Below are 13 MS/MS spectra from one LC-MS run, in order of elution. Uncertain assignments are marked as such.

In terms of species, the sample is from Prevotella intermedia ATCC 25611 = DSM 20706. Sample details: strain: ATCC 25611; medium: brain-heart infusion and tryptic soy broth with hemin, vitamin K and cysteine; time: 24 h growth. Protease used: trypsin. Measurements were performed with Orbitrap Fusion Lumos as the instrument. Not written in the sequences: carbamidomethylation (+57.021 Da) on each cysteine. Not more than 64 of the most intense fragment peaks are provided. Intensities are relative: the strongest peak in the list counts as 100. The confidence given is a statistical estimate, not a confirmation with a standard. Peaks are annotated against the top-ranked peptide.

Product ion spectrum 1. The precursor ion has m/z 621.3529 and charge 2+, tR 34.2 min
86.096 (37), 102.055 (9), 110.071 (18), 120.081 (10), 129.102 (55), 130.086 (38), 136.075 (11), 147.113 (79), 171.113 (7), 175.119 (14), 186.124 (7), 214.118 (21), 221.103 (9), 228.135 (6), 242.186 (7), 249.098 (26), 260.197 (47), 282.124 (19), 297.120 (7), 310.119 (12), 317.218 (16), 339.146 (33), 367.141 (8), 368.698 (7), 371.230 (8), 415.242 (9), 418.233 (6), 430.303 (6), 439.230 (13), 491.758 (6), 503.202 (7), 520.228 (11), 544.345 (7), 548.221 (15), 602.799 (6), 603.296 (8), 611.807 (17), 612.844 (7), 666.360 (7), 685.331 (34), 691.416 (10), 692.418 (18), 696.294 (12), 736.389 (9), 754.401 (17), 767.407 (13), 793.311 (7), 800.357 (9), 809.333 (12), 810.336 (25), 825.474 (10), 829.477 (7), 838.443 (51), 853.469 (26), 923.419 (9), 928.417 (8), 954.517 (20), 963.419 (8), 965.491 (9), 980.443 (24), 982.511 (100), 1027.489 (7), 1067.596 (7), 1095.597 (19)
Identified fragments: y1 = 147.113, y2 = 260.197, b6 = 754.401, b7 = 853.469, b8 = 982.511, b8++ = 491.758, b9 = 1095.597, y1-H2O = 129.102, y1-NH3 = 130.086, y2-H2O = 242.186, y3-H2O = 371.230, y9-H2O = 1067.596, b6-H2O = 736.389, b6-H2O++ = 368.698, b7-H2O++ = 418.233, b8-NH3 = 965.491, a7 = 825.474, a8 = 954.517, precursor-NH3++ = 612.844, Imm-L/I = 86.096, Imm-E = 102.055
Proposed sequence: RPWNLSVEIK (prob. 0.90)
PTMs: none | Molecular formula: C57H92N16O15 | Residues the ladder does not order: R1-S6

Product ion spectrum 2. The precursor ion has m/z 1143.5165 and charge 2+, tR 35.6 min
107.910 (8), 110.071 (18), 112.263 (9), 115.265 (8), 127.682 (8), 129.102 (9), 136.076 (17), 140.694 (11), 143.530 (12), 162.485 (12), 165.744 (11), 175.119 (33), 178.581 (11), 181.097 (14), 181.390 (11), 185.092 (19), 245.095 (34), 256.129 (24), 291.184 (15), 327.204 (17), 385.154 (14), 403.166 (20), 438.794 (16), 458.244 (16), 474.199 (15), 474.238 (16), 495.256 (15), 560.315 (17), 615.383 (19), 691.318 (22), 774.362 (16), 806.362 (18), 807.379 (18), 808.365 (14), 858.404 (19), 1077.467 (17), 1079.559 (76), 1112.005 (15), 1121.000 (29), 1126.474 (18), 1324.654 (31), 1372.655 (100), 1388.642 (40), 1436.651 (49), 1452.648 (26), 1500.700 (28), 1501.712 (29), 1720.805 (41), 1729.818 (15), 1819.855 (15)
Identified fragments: y1 = 175.119, y6 = 691.318, y13 = 1436.651, b2 = 245.095, b4 = 403.166, y13-CH4SO = 1372.655, y16-CH4SO = 1720.805, y17-CH4SO = 1819.855, b2-CH4SO = 181.097, b4-H2O = 385.154, b6-CH4SO = 495.256, Imm-Y = 136.076
Proposed sequence: M(ox)PSAVGYQPTLASEM(ox)GAMQER (prob. 0.85); else another sequence or form (prob. 0.15)
PTMs: oxidation on M1 and oxidation on M15 | Molecular formula: C94H152N26O34S3 | Source protein: ATP synthase subunit beta (atpD, A0A0H5B424) | Residues the ladder does not order: M1-P2, S3-A4, V5-Q8, P9-M15, G16-E20

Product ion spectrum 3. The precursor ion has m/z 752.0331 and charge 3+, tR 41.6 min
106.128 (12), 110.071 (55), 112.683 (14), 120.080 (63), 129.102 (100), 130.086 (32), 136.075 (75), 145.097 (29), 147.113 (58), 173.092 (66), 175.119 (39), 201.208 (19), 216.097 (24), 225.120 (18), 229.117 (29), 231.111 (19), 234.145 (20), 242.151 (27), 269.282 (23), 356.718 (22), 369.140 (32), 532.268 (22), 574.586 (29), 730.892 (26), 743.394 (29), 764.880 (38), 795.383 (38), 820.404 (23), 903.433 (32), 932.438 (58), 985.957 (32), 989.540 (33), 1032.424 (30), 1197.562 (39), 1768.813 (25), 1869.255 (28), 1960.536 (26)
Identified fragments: y1 = 175.119, y7 = 795.383, y8 = 932.438, y10 = 1197.562, y13++ = 764.880, y15++ = 903.433, b2 = 173.092, a2 = 145.097, Imm-H = 110.071, Imm-F = 120.080, Imm-Y = 136.075
Proposed sequence: TALYNYLFAHQHGGEMVFR (prob. 0.90)
PTMs: none | Molecular formula: C104H148N28O27S | Source protein: Glutamate--tRNA ligase (gltX, A0A2A6EF76) | Residues the ladder does not order: T1-A2, L3-Y4, N5-Y6, L7-A9, H10-Q11, G13-F18

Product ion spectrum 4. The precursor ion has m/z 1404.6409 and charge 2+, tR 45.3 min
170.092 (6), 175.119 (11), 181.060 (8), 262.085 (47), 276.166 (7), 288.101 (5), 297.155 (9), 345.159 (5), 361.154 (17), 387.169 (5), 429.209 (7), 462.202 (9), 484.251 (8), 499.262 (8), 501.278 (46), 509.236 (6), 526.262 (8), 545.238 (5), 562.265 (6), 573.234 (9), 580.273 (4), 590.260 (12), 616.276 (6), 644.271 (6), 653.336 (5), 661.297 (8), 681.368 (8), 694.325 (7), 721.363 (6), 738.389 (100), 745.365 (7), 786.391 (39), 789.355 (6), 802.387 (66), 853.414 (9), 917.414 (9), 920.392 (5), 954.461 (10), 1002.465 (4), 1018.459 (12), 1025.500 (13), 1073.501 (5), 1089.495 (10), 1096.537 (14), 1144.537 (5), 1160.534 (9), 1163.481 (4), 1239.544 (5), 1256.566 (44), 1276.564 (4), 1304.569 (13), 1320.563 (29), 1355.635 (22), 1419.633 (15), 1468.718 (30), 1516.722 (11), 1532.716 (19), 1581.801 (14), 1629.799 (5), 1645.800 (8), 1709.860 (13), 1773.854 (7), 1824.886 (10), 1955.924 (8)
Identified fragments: y1 = 175.119, y2 = 276.166, y4 = 501.278, y6 = 745.365, y7 = 802.387, y8 = 917.414, y9 = 1018.459, y10 = 1089.495, y11 = 1160.534, y12 = 1320.563, y13 = 1419.633, y14 = 1532.716, y15 = 1645.800, y17 = 1773.854, b2 = 262.085, b3 = 361.154, b4 = 462.202, b6 = 590.260, b7 = 661.297, b8 = 789.355, b9 = 920.392, b12 = 1163.481, b13 = 1276.564, y4-NH3 = 484.251, y6-CH4SO = 681.368, y7-CH4SO = 738.389, y8-CH4SO = 853.414, y9-CH4SO = 954.461, y10-CH4SO = 1025.500, y11-CH4SO = 1096.537, y12-CH4SO = 1256.566, y13-CH4SO = 1355.635, y14-CH4SO = 1468.718, y15-CH4SO = 1581.801, y17-CH4SO = 1709.860, y18-CH4SO = 1824.886, y19-CH4SO = 1955.924, b3-CH4SO = 297.155, b6-CH4SO = 526.262, b6-NH3 = 573.234, b7-NH3 = 644.271, a6 = 562.265
Proposed sequence: NM(ox)VTGAAQMDGAILVCAATDGPM(ox)PQTR (prob. 0.99)
PTMs: oxidation on M2 and oxidation on M23 | Molecular formula: C113H190N34O41S4 | Source protein: Elongation factor Tu (tuf, A0A2G9IHV0) | Residues the ladder does not order: N1-M2, G5-A6, G11-A12, P22-M23, P24-Q25

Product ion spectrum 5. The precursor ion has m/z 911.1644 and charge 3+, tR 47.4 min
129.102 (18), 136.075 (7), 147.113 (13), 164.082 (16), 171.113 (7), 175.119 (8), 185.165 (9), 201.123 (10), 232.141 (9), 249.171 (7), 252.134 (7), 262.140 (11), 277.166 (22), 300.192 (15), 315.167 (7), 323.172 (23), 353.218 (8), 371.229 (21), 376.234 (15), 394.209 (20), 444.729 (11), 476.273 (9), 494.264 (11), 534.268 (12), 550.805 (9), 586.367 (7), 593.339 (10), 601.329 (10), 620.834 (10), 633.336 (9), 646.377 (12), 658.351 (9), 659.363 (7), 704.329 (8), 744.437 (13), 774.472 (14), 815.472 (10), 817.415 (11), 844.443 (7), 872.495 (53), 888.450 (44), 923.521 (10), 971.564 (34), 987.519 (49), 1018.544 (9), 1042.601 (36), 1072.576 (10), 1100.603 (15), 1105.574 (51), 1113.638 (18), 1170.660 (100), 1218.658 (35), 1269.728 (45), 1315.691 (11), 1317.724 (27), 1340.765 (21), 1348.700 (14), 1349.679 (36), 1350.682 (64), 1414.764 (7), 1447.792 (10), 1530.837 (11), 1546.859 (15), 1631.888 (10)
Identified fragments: y1 = 147.113, y2 = 262.140, y4 = 476.273, y6 = 646.377, y7 = 774.472, y9 = 1018.544, y10 = 1105.574, y11 = 1218.658, y12 = 1317.724, y12++ = 659.363, y15 = 1530.837, y16 = 1631.888, b6 = 704.329, b7 = 817.415, b8 = 888.450, b8++ = 444.729, b9 = 987.519, b9++ = 494.264, b10 = 1100.603, b10++ = 550.805, b11++ = 601.329, b13 = 1315.691, b13++ = 658.351, b14 = 1414.764, y1-H2O = 129.102, b9-CH4SO = 923.521, b12-H2O++ = 620.834, internal VIS = 300.192, internal TGGV = 315.167, internal VLTG = 371.229
Proposed sequence: KAM(ox)LEDIAVLTGGVVISEDKGLTLDK (prob. 0.99)
PTMs: oxidation on M3 | Molecular formula: C119H207N29O41S | Residues the ladder does not order: K1-D6, E18-D19, G21-L22, T23-L24

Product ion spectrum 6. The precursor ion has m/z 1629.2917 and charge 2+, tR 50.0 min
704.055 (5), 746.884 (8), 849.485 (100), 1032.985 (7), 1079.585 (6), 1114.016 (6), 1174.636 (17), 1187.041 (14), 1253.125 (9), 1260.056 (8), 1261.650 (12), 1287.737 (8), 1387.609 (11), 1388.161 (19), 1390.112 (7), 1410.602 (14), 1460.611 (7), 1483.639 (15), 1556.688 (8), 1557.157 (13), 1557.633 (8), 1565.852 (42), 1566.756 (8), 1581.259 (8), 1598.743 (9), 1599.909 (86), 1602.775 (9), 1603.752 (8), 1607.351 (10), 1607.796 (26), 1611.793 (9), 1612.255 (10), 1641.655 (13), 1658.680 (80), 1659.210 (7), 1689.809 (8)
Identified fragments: y7 = 849.485, y10 = 1174.636, y11 = 1287.737, y14 = 1599.909, y21++ = 1261.650, b14 = 1658.680, y21-NH3++ = 1253.125, b14-NH3 = 1641.655
Proposed sequence: GYVSAEENREFCTDVNVLPIDSIYTPIR (prob. 0.60); else another sequence or form (prob. 0.40)

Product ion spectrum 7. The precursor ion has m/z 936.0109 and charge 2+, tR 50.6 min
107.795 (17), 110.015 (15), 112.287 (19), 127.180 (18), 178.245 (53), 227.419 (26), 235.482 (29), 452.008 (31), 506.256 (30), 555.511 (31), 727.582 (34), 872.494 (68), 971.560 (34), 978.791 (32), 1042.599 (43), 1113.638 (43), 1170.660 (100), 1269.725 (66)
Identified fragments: y10 = 872.494, y11 = 971.560, y12 = 1042.599, y13 = 1113.638, y14 = 1170.660, y15 = 1269.725
Proposed sequence: GTMIGAAVGAAVGAGTGALIGR (prob. 0.90)
PTMs: none | Molecular formula: C79H139N25O25S | Residues the ladder does not order: G1-A7, G13-R22

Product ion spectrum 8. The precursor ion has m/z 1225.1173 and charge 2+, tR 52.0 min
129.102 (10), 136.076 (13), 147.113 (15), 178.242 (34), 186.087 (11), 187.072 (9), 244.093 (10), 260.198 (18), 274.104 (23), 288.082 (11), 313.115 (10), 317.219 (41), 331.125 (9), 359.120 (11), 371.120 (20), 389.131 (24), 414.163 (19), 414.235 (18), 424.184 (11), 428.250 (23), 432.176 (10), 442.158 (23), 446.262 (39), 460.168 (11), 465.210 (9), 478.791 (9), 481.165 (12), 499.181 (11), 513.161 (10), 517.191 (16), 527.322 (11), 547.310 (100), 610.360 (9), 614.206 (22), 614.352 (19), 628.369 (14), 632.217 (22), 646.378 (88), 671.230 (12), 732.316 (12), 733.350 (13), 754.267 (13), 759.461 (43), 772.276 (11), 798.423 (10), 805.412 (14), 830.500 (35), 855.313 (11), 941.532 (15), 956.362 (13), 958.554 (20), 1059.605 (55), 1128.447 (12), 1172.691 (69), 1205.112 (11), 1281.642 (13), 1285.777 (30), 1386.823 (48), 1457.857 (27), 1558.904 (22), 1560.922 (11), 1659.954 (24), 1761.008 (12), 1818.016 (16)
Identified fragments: y1 = 147.113, y2 = 260.198, y3 = 317.219, y4 = 446.262, y5 = 547.310, y6 = 646.378, y7 = 759.461, y8 = 830.500, y9 = 958.554, y10 = 1059.605, y11 = 1172.691, y12 = 1285.777, y13 = 1386.823, y14 = 1457.857, y15 = 1558.904, y16 = 1659.954, y17 = 1761.008, y18 = 1818.016, b3 = 274.104, b4 = 389.131, b5 = 460.168, b6 = 517.191, b7 = 632.217, y1-H2O = 129.102, y4-H2O = 428.250, y6-H2O = 628.369, y9-NH3 = 941.532, b4-H2O = 371.120, b5-H2O = 442.158, b6-H2O = 499.181, b7-H2O = 614.206, b8-H2O = 671.230, b9-H2O = 772.276, a5 = 432.176, internal DA = 187.072, internal DAG = 244.093, internal GDD = 288.082, internal GDGT = 331.125, internal GDDA = 359.120, internal LTQA = 414.235
Proposed sequence: TGDDAGDGTTTATILTQAIVTEGLK (prob. 0.99)
PTMs: none | Molecular formula: C102H173N27O42 | Residues the ladder does not order: T1-D3

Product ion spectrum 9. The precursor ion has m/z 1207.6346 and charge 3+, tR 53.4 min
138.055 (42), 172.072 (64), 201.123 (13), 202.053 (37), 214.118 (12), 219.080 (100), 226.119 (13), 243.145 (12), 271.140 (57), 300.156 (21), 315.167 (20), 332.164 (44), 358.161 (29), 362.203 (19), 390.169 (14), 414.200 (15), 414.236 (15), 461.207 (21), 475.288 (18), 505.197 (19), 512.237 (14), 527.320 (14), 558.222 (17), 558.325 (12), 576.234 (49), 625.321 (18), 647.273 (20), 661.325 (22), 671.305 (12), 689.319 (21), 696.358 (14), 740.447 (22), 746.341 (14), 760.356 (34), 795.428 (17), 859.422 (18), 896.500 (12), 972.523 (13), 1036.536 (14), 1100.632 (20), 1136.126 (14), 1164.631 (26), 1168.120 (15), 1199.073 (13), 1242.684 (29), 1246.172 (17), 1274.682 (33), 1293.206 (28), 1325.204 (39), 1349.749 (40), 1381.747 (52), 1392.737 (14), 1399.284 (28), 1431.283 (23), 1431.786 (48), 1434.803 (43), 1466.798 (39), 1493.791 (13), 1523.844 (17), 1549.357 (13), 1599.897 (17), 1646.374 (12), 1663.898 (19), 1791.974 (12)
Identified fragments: y4 = 362.203, y5 = 475.288, y10 = 1036.536, y11 = 1164.631, y13 = 1392.737, y14 = 1493.791, y16 = 1663.898, y17++ = 896.500, y22++ = 1168.120, y24++ = 1246.172, y25++ = 1274.682, y26++ = 1325.204, y27++ = 1381.747, y28++ = 1431.283, y29++ = 1466.798, b2 = 219.080, b3 = 332.164, b4 = 461.207, b5 = 576.234, b6 = 689.319, b7 = 760.356, b8 = 859.422, y2-NH3 = 201.123, y6-CH4SO = 558.325, y11-CH4SO = 1100.632, y15-NH3++ = 795.428, y16-CH4SO = 1599.897, y22-CH4SO++ = 1136.126, y25-CH4SO++ = 1242.684, y26-CH4SO++ = 1293.206, y27-CH4SO++ = 1349.749, y28-CH4SO++ = 1399.284, y29-CH4SO++ = 1434.803, b5-CH4SO = 512.237, b5-H2O = 558.222, b6-CH4SO = 625.321, b6-H2O = 671.305, b7-CH4SO = 696.358, a6 = 661.325, internal GGV = 214.118, internal DIA = 300.156, internal DKA = 315.167, internal LED = 358.161, internal M(ox)LE = 390.169, internal DKGL = 414.236, internal M(ox)LED = 505.197, y28++ 13C = 1431.786
Proposed sequence: AM(ox)LEDIAVLTGGVVISEDKGLTLDKATLEM(ox)LGSAK (prob. 0.99)
PTMs: oxidation on M2 and oxidation on M30 | Molecular formula: C156H270N38O55S2 | Residues the ladder does not order: A1-M2, G12-V13, V14-D18, G20-L21, L23-D24, A26-M30, G32-K35

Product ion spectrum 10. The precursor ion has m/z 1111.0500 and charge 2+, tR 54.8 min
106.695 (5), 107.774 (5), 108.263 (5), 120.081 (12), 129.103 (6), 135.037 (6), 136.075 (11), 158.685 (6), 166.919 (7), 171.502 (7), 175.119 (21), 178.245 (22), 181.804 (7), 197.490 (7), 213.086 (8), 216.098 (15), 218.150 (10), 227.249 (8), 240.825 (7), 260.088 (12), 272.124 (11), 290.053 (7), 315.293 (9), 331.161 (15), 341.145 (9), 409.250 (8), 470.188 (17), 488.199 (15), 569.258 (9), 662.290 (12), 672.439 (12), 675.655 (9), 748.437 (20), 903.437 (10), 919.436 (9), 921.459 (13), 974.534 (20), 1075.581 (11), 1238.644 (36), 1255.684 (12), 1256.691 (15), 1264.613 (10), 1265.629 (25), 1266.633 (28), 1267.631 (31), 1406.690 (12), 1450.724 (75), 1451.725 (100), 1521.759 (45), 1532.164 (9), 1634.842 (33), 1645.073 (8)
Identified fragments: y1 = 175.119, y6 = 748.437, y8 = 974.534, y9 = 1075.581, y10 = 1238.644, y12 = 1450.724, y13 = 1521.759, y14 = 1634.842, b5 = 488.199, b5-H2O = 470.188, b6-H2O = 569.258, internal SDG = 260.088, internal DGV = 272.124, Imm-F = 120.081, Imm-Y = 136.075, y12 13C = 1451.725
Proposed sequence: EVSDGVIAPDYTPEALEIFR (prob. 0.90)
PTMs: none | Molecular formula: C100H153N23O34 | Residues the ladder does not order: E1-G5, P9-D10, P13-E14, A15-F19

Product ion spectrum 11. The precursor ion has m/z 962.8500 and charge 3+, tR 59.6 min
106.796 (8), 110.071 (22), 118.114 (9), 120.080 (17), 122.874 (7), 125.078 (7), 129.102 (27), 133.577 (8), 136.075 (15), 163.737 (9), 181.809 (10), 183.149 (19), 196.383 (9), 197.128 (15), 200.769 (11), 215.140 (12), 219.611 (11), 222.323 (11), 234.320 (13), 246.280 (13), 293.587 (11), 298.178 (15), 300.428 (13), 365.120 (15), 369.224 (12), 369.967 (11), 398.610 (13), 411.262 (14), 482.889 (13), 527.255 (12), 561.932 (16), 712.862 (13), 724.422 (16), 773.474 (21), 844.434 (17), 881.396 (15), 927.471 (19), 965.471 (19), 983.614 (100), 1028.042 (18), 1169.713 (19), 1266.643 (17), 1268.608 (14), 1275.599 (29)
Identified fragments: y7 = 773.474, y9 = 983.614, y11 = 1169.713, b4 = 527.255, b7 = 844.434, b11 = 1275.599, y1-H2O = 129.102, b8-H2O = 927.471, internal PLS = 298.178, internal PLSI = 411.262, Imm-H = 110.071, Imm-F = 120.080
Proposed sequence: EFIHFGLTSQDINNTSVPLSILEALK (prob. 0.60); else another sequence or form (prob. 0.40)

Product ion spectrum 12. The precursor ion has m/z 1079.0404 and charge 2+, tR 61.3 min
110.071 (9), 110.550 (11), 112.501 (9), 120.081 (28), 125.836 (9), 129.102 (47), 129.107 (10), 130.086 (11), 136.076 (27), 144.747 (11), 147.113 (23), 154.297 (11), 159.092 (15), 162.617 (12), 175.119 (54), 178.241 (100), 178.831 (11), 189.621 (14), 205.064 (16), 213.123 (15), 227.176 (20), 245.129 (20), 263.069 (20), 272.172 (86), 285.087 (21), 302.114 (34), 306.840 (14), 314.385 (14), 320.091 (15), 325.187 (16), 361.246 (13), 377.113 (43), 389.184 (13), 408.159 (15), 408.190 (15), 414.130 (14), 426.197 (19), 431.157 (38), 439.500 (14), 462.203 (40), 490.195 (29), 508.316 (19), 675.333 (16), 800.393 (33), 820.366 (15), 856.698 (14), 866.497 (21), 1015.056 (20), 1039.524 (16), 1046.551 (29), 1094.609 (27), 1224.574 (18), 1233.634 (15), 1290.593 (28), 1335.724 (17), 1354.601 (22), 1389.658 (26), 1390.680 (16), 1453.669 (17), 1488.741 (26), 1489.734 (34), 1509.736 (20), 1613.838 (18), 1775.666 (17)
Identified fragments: y1 = 147.113, y3 = 361.246, y4 = 508.316, y8 = 866.497, y10 = 1094.609, y15 = 1613.838, b2 = 302.114, b3 = 431.157, y1-H2O = 129.102, y1-NH3 = 130.086, Imm-F = 120.081, Imm-Y = 136.076, Imm-W = 159.092
Proposed sequence: WDEIGAEYVVESTGLFLTK (prob. 0.90)
PTMs: none | Molecular formula: C100H149N21O32 | Residues the ladder does not order: W1-D2, G5-V9, V10-E11, S12-L15, L17-T18
Probably co-isolated: DM(ox)GGIIVVDFIDM(ox)NLAEDR (2+, m/z 1078.01): y1 = 175.119, b2 = 263.069, b3 = 320.091, b4 = 377.113, b5 = 490.195, y11 = 1354.601, y12 = 1453.669

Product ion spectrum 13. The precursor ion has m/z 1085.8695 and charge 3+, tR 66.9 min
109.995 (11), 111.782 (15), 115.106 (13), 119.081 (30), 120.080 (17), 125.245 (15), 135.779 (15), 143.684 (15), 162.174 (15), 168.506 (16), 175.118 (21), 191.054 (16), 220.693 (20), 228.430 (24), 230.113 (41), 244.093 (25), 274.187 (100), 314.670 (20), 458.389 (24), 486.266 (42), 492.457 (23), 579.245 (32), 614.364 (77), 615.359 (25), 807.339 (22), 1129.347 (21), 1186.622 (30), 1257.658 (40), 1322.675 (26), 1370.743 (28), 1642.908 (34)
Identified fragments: y1 = 175.118, y2 = 274.187, y4 = 486.266, y5 = 614.364, b2 = 230.113, y11-CH4SO = 1186.622, y12-CH4SO = 1257.658, y13-CH4SO = 1370.743, Imm-F = 120.080
Proposed sequence: TQDDFLM(ox)ENIDVIVATIAFGM(ox)GIDKPDVR (prob. 0.60); else another sequence or form (prob. 0.40)